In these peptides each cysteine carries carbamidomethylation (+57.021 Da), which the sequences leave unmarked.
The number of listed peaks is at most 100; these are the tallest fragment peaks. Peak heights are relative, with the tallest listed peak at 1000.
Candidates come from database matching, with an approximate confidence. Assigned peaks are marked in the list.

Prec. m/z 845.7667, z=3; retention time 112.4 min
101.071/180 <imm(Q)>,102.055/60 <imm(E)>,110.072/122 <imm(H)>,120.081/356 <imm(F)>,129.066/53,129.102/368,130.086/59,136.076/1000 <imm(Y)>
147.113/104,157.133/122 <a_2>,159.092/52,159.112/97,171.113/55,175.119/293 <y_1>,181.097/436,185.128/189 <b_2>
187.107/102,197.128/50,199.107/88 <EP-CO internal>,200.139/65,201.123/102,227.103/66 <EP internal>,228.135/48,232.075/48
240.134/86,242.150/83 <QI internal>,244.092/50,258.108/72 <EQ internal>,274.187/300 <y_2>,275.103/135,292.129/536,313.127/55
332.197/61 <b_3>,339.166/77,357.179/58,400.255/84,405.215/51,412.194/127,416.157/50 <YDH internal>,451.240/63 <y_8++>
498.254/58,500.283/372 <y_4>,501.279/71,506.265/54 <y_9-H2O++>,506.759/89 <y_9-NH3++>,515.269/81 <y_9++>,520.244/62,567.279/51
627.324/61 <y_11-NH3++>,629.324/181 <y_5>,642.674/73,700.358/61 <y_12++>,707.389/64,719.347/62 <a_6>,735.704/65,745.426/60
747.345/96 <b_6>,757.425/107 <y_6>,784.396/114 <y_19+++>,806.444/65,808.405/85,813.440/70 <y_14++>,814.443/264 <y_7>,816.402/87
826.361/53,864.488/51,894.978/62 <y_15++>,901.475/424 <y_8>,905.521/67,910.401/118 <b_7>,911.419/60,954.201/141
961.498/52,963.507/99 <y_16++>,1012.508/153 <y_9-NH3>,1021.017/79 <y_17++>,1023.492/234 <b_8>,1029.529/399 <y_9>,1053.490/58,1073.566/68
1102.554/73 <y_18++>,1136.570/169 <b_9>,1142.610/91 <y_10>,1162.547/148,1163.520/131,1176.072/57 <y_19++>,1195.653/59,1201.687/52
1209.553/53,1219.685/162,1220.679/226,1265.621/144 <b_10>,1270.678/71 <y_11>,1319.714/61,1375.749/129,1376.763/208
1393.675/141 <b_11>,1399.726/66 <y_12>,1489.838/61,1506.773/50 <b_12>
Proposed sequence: LAFYDHYLIEQIQSGKEPEVR [high]
Calculated monoisotopic mass: 2534.2805 Da; Mass error: -0.9 ppm; Matched intensity: 57%; Bonds covered: 18 of 20; Protein match: Phospholipid-transporting ATPase IC (Atp8b1, Q148W0); Observed mass: 2534.278 Da

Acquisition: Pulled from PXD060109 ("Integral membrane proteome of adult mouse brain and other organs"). Sample species: Mus musculus. Recorded for this sample: genotype: wild type; material: intestine; extract: integral membrane fraction (carbonate-extracted); time: adult. enzyme=trypsin.